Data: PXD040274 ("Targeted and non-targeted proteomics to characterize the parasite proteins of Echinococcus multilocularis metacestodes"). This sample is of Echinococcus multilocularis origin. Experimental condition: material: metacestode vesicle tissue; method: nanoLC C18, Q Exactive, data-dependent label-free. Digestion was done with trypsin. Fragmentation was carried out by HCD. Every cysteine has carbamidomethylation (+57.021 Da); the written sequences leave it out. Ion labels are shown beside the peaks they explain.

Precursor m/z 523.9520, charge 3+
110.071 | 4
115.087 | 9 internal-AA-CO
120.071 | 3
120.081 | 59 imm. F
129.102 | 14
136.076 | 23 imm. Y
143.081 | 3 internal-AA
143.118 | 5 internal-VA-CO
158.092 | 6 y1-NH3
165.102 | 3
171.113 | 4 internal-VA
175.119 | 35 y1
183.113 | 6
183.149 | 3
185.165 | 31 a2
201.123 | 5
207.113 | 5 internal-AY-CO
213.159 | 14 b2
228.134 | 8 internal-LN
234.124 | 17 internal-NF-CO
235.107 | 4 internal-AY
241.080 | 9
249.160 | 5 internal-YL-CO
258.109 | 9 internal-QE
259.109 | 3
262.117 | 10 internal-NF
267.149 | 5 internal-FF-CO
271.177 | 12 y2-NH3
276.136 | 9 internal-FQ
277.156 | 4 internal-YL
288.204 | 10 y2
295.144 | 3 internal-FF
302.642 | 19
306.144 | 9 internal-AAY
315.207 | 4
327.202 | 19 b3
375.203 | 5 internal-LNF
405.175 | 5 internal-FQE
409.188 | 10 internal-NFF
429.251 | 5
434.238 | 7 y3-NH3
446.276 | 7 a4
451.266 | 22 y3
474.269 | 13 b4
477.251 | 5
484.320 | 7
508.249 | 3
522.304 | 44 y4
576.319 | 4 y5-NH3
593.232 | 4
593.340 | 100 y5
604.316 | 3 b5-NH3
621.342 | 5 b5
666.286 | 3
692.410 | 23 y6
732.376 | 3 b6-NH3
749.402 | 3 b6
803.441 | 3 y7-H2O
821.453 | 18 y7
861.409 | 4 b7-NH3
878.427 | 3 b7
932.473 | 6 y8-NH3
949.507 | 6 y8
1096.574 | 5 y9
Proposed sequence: VLNFFQEVAAYLR [almost certain, 99%]
Modifications: none
Monoisotopic mass: 1568.8351 Da
Cleavages seen: 11 of 12
Neutral mass: 1568.834 Da
Residues the ladder does not order: V1-L2